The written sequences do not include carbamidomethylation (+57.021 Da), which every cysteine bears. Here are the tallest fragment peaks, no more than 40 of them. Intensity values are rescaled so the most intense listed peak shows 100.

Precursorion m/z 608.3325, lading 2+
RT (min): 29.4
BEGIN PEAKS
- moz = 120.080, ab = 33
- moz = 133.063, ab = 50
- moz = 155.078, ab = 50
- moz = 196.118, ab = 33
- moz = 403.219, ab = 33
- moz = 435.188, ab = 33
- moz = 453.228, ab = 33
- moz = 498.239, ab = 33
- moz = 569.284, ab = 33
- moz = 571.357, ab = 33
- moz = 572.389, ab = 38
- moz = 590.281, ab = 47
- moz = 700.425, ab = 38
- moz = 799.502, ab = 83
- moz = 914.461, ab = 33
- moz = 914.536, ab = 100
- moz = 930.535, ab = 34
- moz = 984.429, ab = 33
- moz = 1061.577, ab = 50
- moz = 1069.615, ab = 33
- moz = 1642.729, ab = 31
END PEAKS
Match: GPFDVEPITIK
ID confidence: highly likely, 90%
Molecular formula: C57H90N12O17
Calculated monoisotopic mass: 1214.6547 Da
Intensity explained: 44%
Backbone bonds with an ion: 4 of 10
Order taken from the database: G1-P2, E6-K11
Peak identities: Imm-F at 120.080, b(2) at 155.078, b(5)-H2O at 498.239, y(6) at 700.425, y(7) at 799.502, y(8) at 914.536, y(9) at 1061.577

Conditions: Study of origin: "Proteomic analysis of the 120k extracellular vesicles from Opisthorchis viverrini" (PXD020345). The sample was taken from Opisthorchis viverrini. Recorded for this sample: material: 120k extracellular vesicles from adult worm excretory/secretory products; medium: RPMI 1640 with 1% glucose; extract: intravesicular cargo proteins (sonication release); fraction: gel slice 4. Digestion protease: trypsin. The instrument in this experiment was TripleTOF 6600.